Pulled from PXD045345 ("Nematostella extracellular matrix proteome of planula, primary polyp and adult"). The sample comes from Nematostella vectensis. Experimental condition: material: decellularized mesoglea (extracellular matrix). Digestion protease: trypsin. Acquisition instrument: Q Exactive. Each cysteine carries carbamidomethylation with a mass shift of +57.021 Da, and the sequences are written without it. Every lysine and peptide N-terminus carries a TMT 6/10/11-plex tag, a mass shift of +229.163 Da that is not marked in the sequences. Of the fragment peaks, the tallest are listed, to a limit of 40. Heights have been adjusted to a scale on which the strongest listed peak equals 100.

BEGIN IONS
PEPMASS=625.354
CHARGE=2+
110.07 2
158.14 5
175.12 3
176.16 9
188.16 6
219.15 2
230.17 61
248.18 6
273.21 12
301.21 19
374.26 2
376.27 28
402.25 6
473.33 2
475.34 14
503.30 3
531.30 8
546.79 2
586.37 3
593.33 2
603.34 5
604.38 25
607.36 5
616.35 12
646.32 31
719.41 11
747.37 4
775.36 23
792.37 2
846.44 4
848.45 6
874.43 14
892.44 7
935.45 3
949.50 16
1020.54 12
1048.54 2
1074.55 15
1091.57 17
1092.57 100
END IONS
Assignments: tag ion = 230.17; a1 = 273.21; b1 = 301.21; a2 = 374.26; y1 = 376.27; b2 = 402.25; y2 = 475.34; a3 = 503.30; b3 = 531.30; y3-H2O = 586.37; y3 = 604.38; precursor-H2O 2+ = 616.35; b4 = 646.32; y4 = 719.41; a5 = 747.37; b5 = 775.36; a6 = 846.44; y5 = 848.45; b6 = 874.43; y6 = 949.50
Candidates, best first:
#1 ATEDEVK (prob. 0.99)
PTMs: only the fixed ones; Theoretical neutral mass: 1248.6967 Da; Matched intensity: 59%; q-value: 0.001; From protein: Protein kinase domain-containing protein (NEMVEDRAFT_v1g82599, A7RIM4); Location: 338-344; Species: Nematostella vectensis; Measured neutral mass: 1248.693 Da